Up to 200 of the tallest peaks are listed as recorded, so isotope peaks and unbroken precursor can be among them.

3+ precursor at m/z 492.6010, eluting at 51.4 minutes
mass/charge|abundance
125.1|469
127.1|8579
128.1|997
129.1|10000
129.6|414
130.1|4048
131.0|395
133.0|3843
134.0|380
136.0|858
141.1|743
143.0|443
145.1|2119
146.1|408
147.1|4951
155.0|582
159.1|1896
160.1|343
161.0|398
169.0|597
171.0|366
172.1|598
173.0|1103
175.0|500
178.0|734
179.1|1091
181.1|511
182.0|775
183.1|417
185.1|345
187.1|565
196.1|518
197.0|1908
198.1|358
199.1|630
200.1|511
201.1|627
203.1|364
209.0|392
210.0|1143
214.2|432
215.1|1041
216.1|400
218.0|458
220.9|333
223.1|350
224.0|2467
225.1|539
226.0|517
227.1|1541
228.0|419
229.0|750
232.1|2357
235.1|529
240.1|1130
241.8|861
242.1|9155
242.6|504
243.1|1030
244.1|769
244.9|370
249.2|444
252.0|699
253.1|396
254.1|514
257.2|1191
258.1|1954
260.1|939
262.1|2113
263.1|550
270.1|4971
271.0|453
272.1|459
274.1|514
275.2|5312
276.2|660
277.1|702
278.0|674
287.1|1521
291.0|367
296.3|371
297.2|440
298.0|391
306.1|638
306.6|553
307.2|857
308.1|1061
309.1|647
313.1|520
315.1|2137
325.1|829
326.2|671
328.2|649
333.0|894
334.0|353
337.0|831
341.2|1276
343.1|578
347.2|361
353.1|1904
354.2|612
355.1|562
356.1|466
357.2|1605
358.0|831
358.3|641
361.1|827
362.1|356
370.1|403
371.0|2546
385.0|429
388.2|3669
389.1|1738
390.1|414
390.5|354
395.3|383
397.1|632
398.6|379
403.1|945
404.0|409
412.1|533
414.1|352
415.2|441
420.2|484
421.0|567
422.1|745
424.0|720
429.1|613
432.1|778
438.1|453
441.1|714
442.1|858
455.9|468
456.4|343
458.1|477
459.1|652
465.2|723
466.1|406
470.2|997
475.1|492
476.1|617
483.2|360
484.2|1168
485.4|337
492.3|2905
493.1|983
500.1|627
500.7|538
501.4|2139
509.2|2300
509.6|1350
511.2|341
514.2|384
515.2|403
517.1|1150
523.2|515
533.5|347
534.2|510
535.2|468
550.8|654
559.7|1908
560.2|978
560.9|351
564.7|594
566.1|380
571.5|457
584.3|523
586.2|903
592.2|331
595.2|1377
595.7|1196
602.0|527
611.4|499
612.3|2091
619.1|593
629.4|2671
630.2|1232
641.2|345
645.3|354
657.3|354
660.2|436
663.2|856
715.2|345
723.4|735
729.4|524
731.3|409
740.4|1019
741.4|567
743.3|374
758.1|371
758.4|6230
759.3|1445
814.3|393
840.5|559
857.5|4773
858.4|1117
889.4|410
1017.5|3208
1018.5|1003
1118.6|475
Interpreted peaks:
147.1: y1 +K
275.2: y2 +K
388.2: y3 +L
501.4: y4 +I
629.4: y5 +Q
758.4: y6 +E
857.5: y7 +V
1017.5: y8 +C[Carbamidomethyl]
509.2: y8++
1118.6: y9 +T
559.7: y9++
595.2: y10++ +A
159.1: b1 +[Carbamyl]-D
287.1: b2 +K
459.1: b4 +AT
619.1: b5 +C[Carbamidomethyl]
129.1: y1-H2O
257.2: y2-H2O
612.3: y5-NH3
740.4: y6-H2O
630.2: y5 M+1
759.3: y6 M+1
858.4: y7 M+1
1018.5: y8 M+1
Suggested sequence: [Carbamyl]-DKATC[Carbamidomethyl]VEQILKK, 0.85
Modified residues: carbamylation on the N-terminus and carbamidomethylation on C5
Formula: C62H110N18O21S
Calculated monoisotopic mass: 1474.7814 Da
Precursor error: -0.1 ppm
Bonds covered: 11 of 11
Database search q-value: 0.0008
Measured neutral mass: 1474.781 Da
Residues the ladder does not order: none

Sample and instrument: Digest: trypsin. Fragmentation mode: HCD. Expect fragment mass errors of up to 0.5 m/z.